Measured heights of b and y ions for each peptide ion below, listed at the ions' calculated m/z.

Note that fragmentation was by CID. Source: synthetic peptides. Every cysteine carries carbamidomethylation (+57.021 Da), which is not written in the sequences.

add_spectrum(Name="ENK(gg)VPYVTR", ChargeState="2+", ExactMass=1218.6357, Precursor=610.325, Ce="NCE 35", mass_to_charge=[635.351,734.420,276.167,488.782,585.299,486.231,375.235,538.298,545.804,976.557,944.484], y=[1000,140,60,60,60,50,30,20,20,20,10], ion=["y5","y6","y2","y7^2","b4","b3","y3","y4","y8^2","y7","b7"])

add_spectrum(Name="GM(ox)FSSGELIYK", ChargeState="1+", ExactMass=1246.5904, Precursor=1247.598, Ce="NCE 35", mass_to_charge=[938.429,536.344,1101.492,825.345,1043.541,809.440,722.408,896.472,439.165,712.261,423.260,665.387,583.218,526.197,1190.576], y=[1000,812,583,479,458,438,417,396,146,104,83,83,62,21,21], ion=["b9","y4","b10","b8","y9","y7","y6","y8","b4","b7","y3","y5","b6","b5","y10"])

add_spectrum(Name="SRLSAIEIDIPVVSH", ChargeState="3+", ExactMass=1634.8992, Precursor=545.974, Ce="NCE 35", mass_to_charge=[493.269,538.298,766.409,757.420,435.756,985.531,440.250,269.653,651.382,379.214,628.378,504.772,1098.615,515.294,879.493,326.195,342.177,441.246,243.109,647.872,696.890,314.692,383.708,598.338,870.504,244.140,357.224,444.257,740.922,561.314,596.832,1008.536], y=[1000,1000,490,450,390,390,320,250,250,170,170,120,120,110,100,90,80,80,70,70,50,40,40,40,40,20,20,20,20,10,10,10], ion=["b9^2","y5","y7","b7","b8^2","b9","y8^2","y5^2","y6","b7^2","b6","y9^2","b10","b5","y8","y6^2","y3","y4","y2","b12^2","y13^2","b6^2","y7^2","b11^2","b8","b2","b3","b4","b14^2","y10^2","y11^2","y9"])

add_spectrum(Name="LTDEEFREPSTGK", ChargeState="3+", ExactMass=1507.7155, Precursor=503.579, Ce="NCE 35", mass_to_charge=[647.799,698.323,461.243,215.139,590.286,489.267,525.764,387.709,588.251], y=[1000,740,120,110,80,30,30,20,20], ion=["y11^2","y12^2","y8^2","b2","y10^2","y5","y9^2","y7^2","b5"])

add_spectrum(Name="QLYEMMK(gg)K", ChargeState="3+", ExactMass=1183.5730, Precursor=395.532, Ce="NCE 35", mass_to_charge=[389.251,472.222,326.169,520.291,260.649,534.256,147.113,651.332,519.741,528.764,665.296,242.150,195.129,405.213,780.374,796.337], y=[1000,940,540,440,200,110,100,100,70,60,60,50,30,20,20,10], ion=["y2","y6^2","y4^2","y3","y3^2","b4","y1","y4","b7^2","y7^2","b5","b2","y2^2","b3","y5","b6"])

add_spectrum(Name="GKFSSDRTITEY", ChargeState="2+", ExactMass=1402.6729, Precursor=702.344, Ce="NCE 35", mass_to_charge=[611.807,992.516,1218.564,1071.495,782.404,547.285,984.463,1093.564,622.283,333.192,412.171,496.762,778.384,879.432,897.431,420.224,525.255,673.833,1222.606,311.124,507.256,440.220,626.303], y=[1000,440,340,260,170,160,120,120,110,70,70,60,60,60,60,40,40,30,30,20,20,10,10], ion=["b11^2","b9","y10","y9","y6","b10^2","y8","b10","b6","b3","y3","b9^2","b7","b8","y7","b4","y4","y11^2","b11","y2","b5","b8^2","y5"])

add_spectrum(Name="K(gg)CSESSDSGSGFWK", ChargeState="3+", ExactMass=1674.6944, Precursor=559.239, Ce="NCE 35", mass_to_charge=[498.190,681.336,454.674,537.282,768.367,624.314,526.701,765.302,480.261,706.282,333.192,619.250,397.161,442.201,793.315,384.687,570.217,672.262,403.176,529.233,485.717,883.394,908.341,598.728,353.645,490.208,717.286,637.270,970.427,310.129,312.661,341.171,202.092,245.608], y=[1000,730,590,490,410,390,350,260,230,220,210,200,190,190,190,180,180,180,170,170,160,130,110,100,90,90,90,80,70,60,40,40,20,10], ion=["b8^2","y6","b7^2","y4","y7","y5","b9^2","b13^2","y3","b5","y2","b4","b6^2","y8^2","b6","y7^2","b10^2","b12^2","b2","y10^2","y9^2","y8","b7","b11^2","b5^2","b3","y13^2","y12^2","y9","b4^2","y5^2","y6^2","b2^2","b3^2"])

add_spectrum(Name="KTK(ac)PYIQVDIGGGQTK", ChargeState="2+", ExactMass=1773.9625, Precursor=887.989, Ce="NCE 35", mass_to_charge=[1375.722,1115.605,660.372,773.456,1002.521,775.394,547.283,874.463,688.364,1228.694,1000.583,400.255,814.936,823.941,1527.817,1278.669,1545.827,1628.864,643.361,764.412,901.514,433.241,490.262,501.764,671.872,1285.715,1399.758,1646.875,497.308,558.306,639.838,700.383,1342.737,376.219,388.201,500.795,614.850], y=[1000,640,530,330,230,210,170,170,130,130,120,110,110,100,70,50,50,50,40,40,40,30,30,30,30,30,30,30,20,20,20,20,20,10,10,10,10], ion=["y13","y11","b5","b6","y10","y8","y6","y9","y13^2","b10","b8","b3","b15^2","y15^2","b14","y12","y14","b15","b11^2","b14^2","b7","y4","y5","y10^2","b12^2","b11","b13","y15","b4","y11^2","y12^2","b13^2","b12","y3","y8^2","b8^2","b10^2"])

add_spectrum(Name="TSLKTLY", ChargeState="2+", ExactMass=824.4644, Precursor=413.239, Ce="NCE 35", mass_to_charge=[637.392,644.398,182.081,189.087,524.308,724.424,322.703,319.200,295.165,302.171,362.716,396.213,430.266,531.314], y=[1000,662,456,353,221,88,74,29,15,15,15,15,15,15], ion=["y5","b6","y1","b2","y4","y6","b6^2","y5^2","y2","b3","y6^2","y3","b4","b5"])

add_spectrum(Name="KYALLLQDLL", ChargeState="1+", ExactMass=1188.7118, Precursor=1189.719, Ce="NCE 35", mass_to_charge=[1058.625,945.540,702.455,830.513,589.371,476.287,1061.624,827.524,898.561,601.356,714.440], y=[1000,520,280,230,140,30,30,20,20,10,10], ion=["b9","b8","b6","b7","b5","b4","y9","y7","y8","y5","y6"])

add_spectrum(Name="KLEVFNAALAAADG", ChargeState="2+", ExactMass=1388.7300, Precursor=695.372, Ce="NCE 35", mass_to_charge=[657.856,564.824,600.343,1057.604,986.567,529.306,1128.641,873.483,470.297,920.447,517.262,802.446,659.336,333.140,404.178,588.299,617.366,262.103,493.787,731.409,1199.678,371.229,773.379,1019.516], y=[1000,700,420,380,320,260,210,180,140,130,120,120,100,90,90,90,90,60,50,50,50,40,40,20], ion=["b13^2","b11^2","b12^2","b10","b9","b10^2","b11","b8","b4","y10","y6","b7","y8","y4","y5","y7","b5","y3","b9^2","b6","b12","b3","y9","y11"])